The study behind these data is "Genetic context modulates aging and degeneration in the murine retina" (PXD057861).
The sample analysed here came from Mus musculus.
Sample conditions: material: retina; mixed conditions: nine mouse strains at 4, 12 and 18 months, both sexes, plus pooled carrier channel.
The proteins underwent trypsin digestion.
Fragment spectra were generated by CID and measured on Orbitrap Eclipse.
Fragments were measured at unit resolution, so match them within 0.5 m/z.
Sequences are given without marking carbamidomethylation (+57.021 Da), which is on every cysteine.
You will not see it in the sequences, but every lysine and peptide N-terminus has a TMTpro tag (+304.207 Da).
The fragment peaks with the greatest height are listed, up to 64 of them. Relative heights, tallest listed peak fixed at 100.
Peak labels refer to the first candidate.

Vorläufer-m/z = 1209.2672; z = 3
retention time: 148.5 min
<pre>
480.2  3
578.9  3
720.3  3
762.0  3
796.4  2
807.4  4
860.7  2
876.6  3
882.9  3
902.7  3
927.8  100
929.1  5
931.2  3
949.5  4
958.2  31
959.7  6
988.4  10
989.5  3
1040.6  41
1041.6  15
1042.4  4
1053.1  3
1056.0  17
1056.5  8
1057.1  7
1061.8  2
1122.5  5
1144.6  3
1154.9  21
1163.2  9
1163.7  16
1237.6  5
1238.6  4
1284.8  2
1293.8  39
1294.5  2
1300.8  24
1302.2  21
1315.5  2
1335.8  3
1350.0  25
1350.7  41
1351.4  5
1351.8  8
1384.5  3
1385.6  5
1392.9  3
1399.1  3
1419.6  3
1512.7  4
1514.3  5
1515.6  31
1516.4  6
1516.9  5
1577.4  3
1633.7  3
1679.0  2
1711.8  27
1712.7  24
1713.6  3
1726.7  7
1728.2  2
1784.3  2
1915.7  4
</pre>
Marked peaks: 1040.6 y9, 1300.8 y11, 958.2 y17²⁺, 1056.0 y19²⁺, 1384.5 b10, 1515.6 b11, 1711.8 b13, 1163.7 b19²⁺, 1293.8 b21²⁺, 1350.0 b22²⁺, 1122.5 b8-H2O, 1154.9 b19-H2O²⁺ or b19-NH3²⁺, 1041.6 y9 M+1, 1516.4 b11 M+1, 1712.7 b13 M+1
Best candidate: QTSSSEESDEMPVPDSESVFIIPGSVLLWR
Confidence: probable
Not ruled out: n/a
Mods: only the fixed ones; Monoisotopic mass: 3624.7830 Da; Precursor error: -0.9 ppm; Matched intensity: 49%; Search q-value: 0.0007; From protein: Oxysterol-binding protein-related protein 1 (Osbpl1a, Q91XL9); Protein positions: 806-835; Measured neutral mass: 3624.780 Da; Order taken from the database: Q1-E10, P12-V13, P14-V19, F20-I21, P23-R30